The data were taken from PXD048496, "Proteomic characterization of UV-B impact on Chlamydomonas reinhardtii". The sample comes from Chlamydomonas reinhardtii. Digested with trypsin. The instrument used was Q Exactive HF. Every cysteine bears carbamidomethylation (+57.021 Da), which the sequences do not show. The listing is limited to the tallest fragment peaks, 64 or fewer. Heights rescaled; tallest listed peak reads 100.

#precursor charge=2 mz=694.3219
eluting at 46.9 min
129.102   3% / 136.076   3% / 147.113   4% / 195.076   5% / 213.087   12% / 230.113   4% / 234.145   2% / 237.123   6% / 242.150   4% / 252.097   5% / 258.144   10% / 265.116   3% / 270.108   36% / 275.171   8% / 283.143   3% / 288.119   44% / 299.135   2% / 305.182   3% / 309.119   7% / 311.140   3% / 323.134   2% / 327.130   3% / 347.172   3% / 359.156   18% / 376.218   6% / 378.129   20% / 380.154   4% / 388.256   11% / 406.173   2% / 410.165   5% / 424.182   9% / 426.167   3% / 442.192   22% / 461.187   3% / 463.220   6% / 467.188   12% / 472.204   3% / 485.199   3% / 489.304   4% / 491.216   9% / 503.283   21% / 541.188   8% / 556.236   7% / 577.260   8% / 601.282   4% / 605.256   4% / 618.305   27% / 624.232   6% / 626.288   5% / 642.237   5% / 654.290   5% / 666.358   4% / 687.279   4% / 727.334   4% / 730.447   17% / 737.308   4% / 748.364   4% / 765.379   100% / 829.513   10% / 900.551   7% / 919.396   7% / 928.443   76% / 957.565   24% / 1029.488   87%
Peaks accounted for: y1 +K = 147.113; y2 +Q = 275.171; y3 +L = 388.256; y4 +D = 503.283; y5 +D = 618.305; y6 +F = 765.379; y7 +Y = 928.443; y8 +T = 1029.488; b3 +[+27.9949]-TTG = 288.119; b4 +A = 359.156; y1-H2O = 129.102; y2-NH3 = 258.144; y5-NH3 = 601.282; b2-H2O = 213.087; b3-H2O = 270.108; b5-H2O = 442.192; b6-H2O = 605.256; int TGA = 230.113; int TY-CO = 237.123; int LQ = 242.150; int TY = 265.116; int YF-CO = 283.143; int YF = 311.140; int FDD = 378.129; int YFD = 426.167; int DDLQ = 472.204; int FDDL = 491.216; imm. Y = 136.076
Proposed sequence: [+27.9949]-TTGATYFDDLQK
Confidence: strong
PTMs: formylation on the N-terminus
Elemental formula: C61H90N14O23
Theoretical neutral mass: 1386.6303 Da
Mass error: -0.8 ppm
Intensity explained: 71%
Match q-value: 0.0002
Protein: Photosystem I reaction center subunit V, chloroplastic (PSAG, P14224)
Protein's organism: Chlamydomonas reinhardtii